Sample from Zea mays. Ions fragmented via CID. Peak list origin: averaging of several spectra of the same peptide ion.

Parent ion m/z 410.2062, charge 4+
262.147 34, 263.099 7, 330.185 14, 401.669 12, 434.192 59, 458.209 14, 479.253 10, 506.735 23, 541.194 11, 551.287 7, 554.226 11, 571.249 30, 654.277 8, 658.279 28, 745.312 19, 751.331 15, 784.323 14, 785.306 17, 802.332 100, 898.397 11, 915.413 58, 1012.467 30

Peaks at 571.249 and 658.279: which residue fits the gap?
They sit 87.030 apart, and that matches serine (S) (residue mass 87.032).

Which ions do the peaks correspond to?
m/z 262.147: y2
m/z 434.192: y4
m/z 571.249: y5
m/z 658.279: y6
m/z 745.312: y7
m/z 802.332: y8
m/z 401.669: y8(2+)
m/z 915.413: y9
m/z 458.209: y9(2+)
m/z 1012.467: y10
m/z 506.735: y10(2+)
m/z 263.099: b2
m/z 554.226: y5-17
m/z 784.323: y8-18
m/z 785.306: y8-17
m/z 479.253: int DLLH

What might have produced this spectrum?
FDLLHPLGSSHGDSR (0.99)